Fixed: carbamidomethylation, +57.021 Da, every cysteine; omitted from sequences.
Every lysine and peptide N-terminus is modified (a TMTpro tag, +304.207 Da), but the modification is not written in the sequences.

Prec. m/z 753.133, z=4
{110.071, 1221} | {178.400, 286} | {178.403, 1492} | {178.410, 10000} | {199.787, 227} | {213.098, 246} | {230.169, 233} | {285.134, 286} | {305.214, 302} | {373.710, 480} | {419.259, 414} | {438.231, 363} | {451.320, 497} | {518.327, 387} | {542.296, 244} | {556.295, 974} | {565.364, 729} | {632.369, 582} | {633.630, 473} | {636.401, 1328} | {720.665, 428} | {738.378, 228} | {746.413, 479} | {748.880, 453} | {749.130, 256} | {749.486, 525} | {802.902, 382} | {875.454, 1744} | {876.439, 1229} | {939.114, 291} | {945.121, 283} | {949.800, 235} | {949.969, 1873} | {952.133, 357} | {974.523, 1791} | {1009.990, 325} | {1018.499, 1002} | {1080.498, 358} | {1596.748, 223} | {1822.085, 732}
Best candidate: NVNNEVHFFENNNFNTIANK, carrying a sodium ion in place of a proton (+21.982 Da) at an undetermined site (90%)
Precursor neutral mass: 3008.503 Da
Matched peaks: 949.97 -> y13++, 974.52 -> b6, 875.45 -> b5, 636.40 -> y3, 876.44 -> y12++, 110.07 -> H immonium, 1018.50 -> y14++, 556.30 -> b7++, 565.36 -> y2, 632.37 -> b3, 749.49 -> y4, 451.32 -> y1, 746.41 -> b4, 748.88 -> p-NH3++++, 419.26 -> b1, 518.33 -> b2, 802.90 -> y11++, 1080.50 -> b15++, 1009.99 -> y14-NH3++, 305.21 -> cleaved tag, 285.13 -> internal-HF, 749.13 -> p-NH3++++ iso1

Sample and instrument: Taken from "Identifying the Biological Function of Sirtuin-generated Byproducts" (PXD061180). The sample was taken from Homo sapiens. Cleavage enzyme: trypsin. Run on Orbitrap Fusion Lumos, fragmented with HCD.